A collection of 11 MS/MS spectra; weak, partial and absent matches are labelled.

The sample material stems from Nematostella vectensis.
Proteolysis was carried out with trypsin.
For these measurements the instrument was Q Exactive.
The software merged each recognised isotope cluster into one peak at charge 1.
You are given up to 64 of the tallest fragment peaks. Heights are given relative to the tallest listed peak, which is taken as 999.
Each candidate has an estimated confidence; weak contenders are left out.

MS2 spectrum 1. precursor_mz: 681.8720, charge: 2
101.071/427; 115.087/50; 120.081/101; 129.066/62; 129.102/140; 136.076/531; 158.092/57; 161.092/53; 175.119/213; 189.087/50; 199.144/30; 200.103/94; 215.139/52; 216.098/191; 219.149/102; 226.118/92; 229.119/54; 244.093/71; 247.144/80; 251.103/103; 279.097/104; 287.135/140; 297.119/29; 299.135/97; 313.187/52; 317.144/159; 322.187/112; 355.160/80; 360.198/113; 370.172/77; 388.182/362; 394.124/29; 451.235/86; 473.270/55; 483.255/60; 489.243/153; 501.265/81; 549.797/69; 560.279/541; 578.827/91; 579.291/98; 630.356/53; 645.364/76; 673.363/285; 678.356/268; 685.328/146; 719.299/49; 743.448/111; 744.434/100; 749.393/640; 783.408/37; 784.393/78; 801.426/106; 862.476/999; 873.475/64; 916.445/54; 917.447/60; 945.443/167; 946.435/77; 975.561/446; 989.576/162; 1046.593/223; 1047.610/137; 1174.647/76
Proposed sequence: TSQAILAVQEFR (75%)
Interpreted peaks: 862.48 -> y7, 749.39 -> y6, 975.56 -> y8, 101.07 -> Imm-Q, 388.18 -> b4, 673.36 -> precursor-NH3++, 678.36 -> y5, 1046.59 -> y9, 175.12 -> y1, 216.10 -> int. SQ, 317.14 -> b3, 287.14 -> int. SQA, 322.19 -> y2, 120.08 -> Imm-F, 579.29 -> y4, 299.14 -> b3-H2O, 200.10 -> int. QA, 578.83 -> y10-H2O++, 451.24 -> y3, 501.27 -> b5, 370.17 -> b4-H2O, 1174.65 -> y10, 483.26 -> b5-H2O, 158.09 -> y1-NH3, 473.27 -> a5, 161.09 -> a2, 313.19 -> int. QAI, 189.09 -> b2

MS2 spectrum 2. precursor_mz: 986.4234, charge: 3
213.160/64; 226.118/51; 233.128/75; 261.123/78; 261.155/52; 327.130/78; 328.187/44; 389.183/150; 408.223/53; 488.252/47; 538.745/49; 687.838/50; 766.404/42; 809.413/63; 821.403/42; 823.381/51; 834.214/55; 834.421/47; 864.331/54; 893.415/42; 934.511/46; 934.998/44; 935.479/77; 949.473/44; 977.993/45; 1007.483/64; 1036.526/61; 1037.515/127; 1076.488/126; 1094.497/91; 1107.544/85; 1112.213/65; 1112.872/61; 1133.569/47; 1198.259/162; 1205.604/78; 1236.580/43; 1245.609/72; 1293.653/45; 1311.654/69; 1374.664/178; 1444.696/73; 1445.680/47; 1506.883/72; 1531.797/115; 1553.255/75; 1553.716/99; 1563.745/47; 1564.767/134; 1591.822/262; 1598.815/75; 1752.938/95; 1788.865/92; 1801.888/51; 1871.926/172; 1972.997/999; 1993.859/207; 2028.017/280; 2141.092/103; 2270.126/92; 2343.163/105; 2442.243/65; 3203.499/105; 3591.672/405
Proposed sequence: NDSGGAGQGAFPGGDPQC(+57.02)NMTLDAEDFVK isolated at M+2 (60%)
Interpreted peaks: 1993.86 -> y18, 1037.52 -> y9, 823.38 -> y7

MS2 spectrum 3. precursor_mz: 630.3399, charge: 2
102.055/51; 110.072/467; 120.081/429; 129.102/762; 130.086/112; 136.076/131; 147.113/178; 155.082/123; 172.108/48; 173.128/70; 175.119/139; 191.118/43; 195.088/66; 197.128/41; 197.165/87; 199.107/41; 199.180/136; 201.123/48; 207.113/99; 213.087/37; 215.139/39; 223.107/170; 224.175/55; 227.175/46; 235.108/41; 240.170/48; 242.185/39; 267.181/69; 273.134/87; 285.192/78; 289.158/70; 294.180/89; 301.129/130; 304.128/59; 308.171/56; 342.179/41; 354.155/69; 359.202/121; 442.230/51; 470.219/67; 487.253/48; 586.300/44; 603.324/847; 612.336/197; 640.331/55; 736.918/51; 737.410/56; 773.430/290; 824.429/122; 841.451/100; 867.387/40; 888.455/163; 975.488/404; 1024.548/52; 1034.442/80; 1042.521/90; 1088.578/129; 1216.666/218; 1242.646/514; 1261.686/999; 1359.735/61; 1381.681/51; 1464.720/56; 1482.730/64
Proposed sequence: (+43.01)-KLSDGLPFPSR (90%)
Formula: C56H90N16O17; Precursor mass error: -1.4 ppm; Explained intensity: 32%; Cleavages seen: 7 of 10
Interpreted peaks: 603.32 -> y5, 120.08 -> Imm-F, 975.49 -> y9, 773.43 -> y7, 888.46 -> y8, 175.12 -> y1, 1088.58 -> y10, 359.20 -> y3, 285.19 -> b2, 267.18 -> b2-H2O, 470.22 -> b4-NH3, 640.33 -> b6-NH3, 172.11 -> b1, 487.25 -> b4, 586.30 -> y5-NH3, 342.18 -> y3-NH3

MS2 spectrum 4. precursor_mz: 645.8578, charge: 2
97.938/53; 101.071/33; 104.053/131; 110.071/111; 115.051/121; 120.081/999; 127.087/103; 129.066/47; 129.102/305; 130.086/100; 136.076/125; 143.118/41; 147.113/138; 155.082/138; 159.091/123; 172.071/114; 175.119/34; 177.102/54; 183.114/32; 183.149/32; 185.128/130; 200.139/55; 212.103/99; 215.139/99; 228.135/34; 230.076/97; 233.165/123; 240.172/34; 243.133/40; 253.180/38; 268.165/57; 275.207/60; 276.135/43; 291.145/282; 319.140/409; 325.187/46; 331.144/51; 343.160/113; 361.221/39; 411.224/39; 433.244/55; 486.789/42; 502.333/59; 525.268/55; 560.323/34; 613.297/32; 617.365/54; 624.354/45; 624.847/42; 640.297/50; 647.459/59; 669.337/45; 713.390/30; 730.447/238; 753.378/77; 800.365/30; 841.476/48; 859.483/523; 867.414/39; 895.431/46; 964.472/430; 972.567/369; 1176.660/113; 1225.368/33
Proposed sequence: (+43.01)-AGFIELDNLKK (85%)
Formula: C58H95N15O18; Precursor mass error: +2.4 ppm; Explained intensity: 61%; Cleavages seen: 9 of 10
Interpreted peaks: 120.08 -> Imm-F, 859.48 -> y7, 319.14 -> b3, 972.57 -> y8, 129.10 -> y1-H2O, 291.15 -> a3, 730.45 -> y6, 147.11 -> y1, 115.05 -> b1, 172.07 -> b2, 1176.66 -> y10, 343.16 -> int. LDN, 130.09 -> y1-NH3, 215.14 -> int. IE-CO, 230.08 -> int. DN, 275.21 -> y2, 502.33 -> y4, 200.14 -> int. NL-CO, 617.37 -> y5, 841.48 -> y7-H2O, 486.79 -> y8++, 243.13 -> int. IE, 228.14 -> int. NL, 560.32 -> y9++

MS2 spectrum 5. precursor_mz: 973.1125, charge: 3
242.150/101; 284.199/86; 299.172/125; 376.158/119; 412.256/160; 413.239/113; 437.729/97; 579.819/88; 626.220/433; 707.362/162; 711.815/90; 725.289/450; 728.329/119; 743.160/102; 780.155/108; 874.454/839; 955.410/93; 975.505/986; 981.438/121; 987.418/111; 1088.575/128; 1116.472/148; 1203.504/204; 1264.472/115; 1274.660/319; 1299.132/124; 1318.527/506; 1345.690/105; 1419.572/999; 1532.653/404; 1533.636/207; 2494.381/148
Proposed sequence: LGSFNWAGMQC(+57.02)SC(+57.02)AAWITPAFQFHK isolated at M+2 (55%)
Interpreted peaks: 975.51 -> y8, 874.45 -> y7, 1274.66 -> y10, 1088.58 -> y9, 1345.69 -> y11, 437.73 -> y7++

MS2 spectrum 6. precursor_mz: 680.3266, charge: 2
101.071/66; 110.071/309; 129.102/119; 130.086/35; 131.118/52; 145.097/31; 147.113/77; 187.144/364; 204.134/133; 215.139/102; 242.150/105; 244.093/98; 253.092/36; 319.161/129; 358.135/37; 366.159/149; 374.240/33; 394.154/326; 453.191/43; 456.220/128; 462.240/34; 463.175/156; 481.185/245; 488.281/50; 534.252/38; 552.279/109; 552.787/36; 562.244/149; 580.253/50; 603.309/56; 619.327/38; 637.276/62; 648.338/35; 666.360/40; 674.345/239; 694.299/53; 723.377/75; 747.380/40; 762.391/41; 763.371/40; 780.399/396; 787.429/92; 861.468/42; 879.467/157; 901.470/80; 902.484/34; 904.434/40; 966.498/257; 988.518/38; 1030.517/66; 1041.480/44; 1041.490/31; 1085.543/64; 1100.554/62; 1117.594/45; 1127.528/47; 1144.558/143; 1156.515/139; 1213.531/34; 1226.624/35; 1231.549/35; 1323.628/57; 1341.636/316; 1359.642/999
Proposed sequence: C(+39.99)LHSVGGPLHDGK (75%)
Interpreted peaks: 1359.64 -> precursor, 780.40 -> y8, 394.15 -> b3, 110.07 -> Imm-H, 966.50 -> y10, 481.19 -> b4, 879.47 -> y9, 463.18 -> b4-H2O, 366.16 -> a3, 562.24 -> b5-H2O, 1156.52 -> b11, 204.13 -> y2, 319.16 -> y3, 456.22 -> y4, 129.10 -> y1-H2O, 552.28 -> y11++, 147.11 -> y1, 723.38 -> y7, 1085.54 -> y11-H2O, 637.28 -> b6, 694.30 -> b7, 580.25 -> b5, 453.19 -> a4, 762.39 -> y8-H2O, 904.43 -> b9, 666.36 -> y6, 763.37 -> y8-NH3, 253.09 -> int. HD, 130.09 -> y1-NH3, 1213.53 -> b12, 1041.49 -> b10

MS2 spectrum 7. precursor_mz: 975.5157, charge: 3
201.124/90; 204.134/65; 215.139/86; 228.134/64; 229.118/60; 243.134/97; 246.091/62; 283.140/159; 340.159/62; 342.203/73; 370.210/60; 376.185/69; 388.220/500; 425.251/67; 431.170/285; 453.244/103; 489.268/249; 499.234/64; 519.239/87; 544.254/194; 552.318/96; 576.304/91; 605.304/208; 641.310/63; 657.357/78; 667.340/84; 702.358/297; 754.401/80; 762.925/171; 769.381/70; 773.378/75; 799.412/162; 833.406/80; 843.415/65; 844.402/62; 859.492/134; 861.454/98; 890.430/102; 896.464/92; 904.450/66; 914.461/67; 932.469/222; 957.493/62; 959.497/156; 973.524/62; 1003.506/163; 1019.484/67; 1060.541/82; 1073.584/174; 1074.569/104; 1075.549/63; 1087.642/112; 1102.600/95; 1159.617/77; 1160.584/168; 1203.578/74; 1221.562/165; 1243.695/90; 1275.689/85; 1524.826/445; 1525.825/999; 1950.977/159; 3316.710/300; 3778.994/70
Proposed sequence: ELVYAVDAAAAEPVPGQGLVN(+0.98)GSLLTPSGK (80%)
Interpreted peaks: 1525.83 -> y16, 388.22 -> y4, 489.27 -> y5, 932.47 -> b9, 1073.58 -> y11, 1003.51 -> b10, 283.14 -> int. PGQ, 859.49 -> y9, 453.24 -> int. PGQGL, 243.13 -> b2, 552.32 -> int. PGQGLV, 576.30 -> b5, 1243.70 -> y13, 215.14 -> a2, 754.40 -> y16-H2O++, 657.36 -> b6-H2O, 1203.58 -> b12, 342.20 -> b3, 914.46 -> b9-H2O, 843.42 -> b8-H2O, 204.13 -> y2, 340.16 -> int. PGQG, 957.49 -> y10-NH3, 370.21 -> y4-H2O

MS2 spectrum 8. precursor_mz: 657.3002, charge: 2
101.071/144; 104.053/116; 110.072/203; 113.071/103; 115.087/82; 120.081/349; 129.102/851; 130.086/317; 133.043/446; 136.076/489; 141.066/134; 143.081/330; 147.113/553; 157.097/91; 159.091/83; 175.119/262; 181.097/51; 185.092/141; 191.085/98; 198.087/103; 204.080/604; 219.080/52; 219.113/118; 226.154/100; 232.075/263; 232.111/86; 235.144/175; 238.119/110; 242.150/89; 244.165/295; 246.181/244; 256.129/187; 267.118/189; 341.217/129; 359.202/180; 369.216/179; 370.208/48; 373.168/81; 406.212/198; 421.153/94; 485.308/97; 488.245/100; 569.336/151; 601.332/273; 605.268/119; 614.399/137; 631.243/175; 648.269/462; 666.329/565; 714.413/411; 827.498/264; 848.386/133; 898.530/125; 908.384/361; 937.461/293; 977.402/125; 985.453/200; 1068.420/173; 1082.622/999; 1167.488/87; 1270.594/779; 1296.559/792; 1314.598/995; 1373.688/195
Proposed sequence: (+43.01)-AFDRDPYC(+57.02)VK (65%)
Interpreted peaks: 129.10 -> y1-H2O, 666.33 -> y5, 147.11 -> y1, 136.08 -> Imm-Y, 648.27 -> b5, 133.04 -> Imm-C(cam), 908.38 -> b7, 120.08 -> Imm-F, 130.09 -> y1-NH3, 937.46 -> y7, 246.18 -> y2, 406.21 -> y3, 631.24 -> b5-NH3, 1068.42 -> b8, 421.15 -> int. PYC(+57.02), 1167.49 -> b9, 373.17 -> b6++

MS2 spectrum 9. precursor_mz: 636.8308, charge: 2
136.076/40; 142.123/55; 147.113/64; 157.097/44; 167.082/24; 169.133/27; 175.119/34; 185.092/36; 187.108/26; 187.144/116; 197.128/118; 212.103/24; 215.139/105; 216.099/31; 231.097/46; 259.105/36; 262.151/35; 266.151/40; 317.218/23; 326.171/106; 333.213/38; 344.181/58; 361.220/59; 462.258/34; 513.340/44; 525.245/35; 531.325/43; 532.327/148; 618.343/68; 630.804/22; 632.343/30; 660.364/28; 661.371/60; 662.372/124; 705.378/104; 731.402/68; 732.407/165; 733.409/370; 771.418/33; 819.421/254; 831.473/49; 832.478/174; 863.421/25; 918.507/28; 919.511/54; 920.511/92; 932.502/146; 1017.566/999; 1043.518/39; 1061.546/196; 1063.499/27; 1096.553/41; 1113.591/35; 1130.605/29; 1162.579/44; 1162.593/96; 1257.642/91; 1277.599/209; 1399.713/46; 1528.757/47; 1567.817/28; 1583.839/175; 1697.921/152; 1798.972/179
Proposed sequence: GSNPSVAEGIVSR (85%)
Formula: C52H89N17O20; Precursor mass error: +0.1 ppm; Explained intensity: 5%; Cleavages seen: 7 of 12; Termini: one end was not made by the enzyme
Interpreted peaks: 731.40 -> y7, 361.22 -> y3, 531.33 -> y5, 259.11 -> b3, 262.15 -> y2, 175.12 -> y1, 660.36 -> y6

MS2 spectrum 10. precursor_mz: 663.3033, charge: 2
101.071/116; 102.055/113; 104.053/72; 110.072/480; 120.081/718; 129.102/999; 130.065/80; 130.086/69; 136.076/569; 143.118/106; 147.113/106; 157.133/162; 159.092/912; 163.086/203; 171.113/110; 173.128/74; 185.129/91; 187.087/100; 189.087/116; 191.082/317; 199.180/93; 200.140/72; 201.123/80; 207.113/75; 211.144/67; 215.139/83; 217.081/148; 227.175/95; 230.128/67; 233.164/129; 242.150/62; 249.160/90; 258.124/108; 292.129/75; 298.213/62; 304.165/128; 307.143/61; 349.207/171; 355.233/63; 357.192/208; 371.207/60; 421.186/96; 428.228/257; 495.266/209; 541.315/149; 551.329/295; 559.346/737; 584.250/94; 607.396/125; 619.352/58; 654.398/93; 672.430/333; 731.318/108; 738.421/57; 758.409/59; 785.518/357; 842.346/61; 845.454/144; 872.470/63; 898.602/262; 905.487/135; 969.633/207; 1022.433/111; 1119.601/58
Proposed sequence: (+43.01)-FLYQFYNC(+57.02)K (75%)
Interpreted peaks: 129.10 -> y1-H2O, 120.08 -> Imm-F, 136.08 -> Imm-Y, 191.08 -> b1, 163.09 -> a1, 304.17 -> b2, 101.07 -> Imm-Q, 1022.43 -> y7, 731.32 -> y5, 147.11 -> y1, 421.19 -> y3, 584.25 -> y4, 130.09 -> y1-NH3, 307.14 -> y2, 842.35 -> y6-NH3

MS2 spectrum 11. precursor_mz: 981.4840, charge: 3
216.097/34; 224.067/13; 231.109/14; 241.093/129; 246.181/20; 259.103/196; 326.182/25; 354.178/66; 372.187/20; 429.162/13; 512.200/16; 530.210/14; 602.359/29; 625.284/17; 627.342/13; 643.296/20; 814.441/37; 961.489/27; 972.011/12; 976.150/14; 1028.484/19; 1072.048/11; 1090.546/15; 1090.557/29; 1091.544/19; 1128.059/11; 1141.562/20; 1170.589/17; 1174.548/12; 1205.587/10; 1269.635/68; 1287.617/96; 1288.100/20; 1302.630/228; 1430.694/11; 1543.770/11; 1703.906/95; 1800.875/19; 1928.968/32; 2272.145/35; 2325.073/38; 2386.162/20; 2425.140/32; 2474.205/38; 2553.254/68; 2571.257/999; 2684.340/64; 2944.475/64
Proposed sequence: (+43.01)-NTLPSDETIKQELQPDEFPDRAEVK (90%)
Formula: C126H200N34O47; Precursor mass error: -0.1 ppm; Explained intensity: 75%; Cleavages seen: 15 of 24
Interpreted peaks: 2571.26 -> y22, 1302.63 -> y11, 259.10 -> b2, 241.09 -> b2-H2O, 2553.25 -> y22-H2O, 354.18 -> b3-H2O, 2684.34 -> y23, 2474.21 -> y21, 814.44 -> y7, 2272.15 -> y19, 1928.97 -> y16, 1090.56 -> y9, 602.36 -> y5, 372.19 -> b3, 246.18 -> y2, 643.30 -> int. PSDETI, 1800.88 -> y15, 231.11 -> a2, 530.21 -> int. PSDET, 429.16 -> int. PSDE, 1072.05 -> y18++, 1128.06 -> y19-NH3++, 1430.69 -> y12, 1543.77 -> y13, 1205.59 -> y10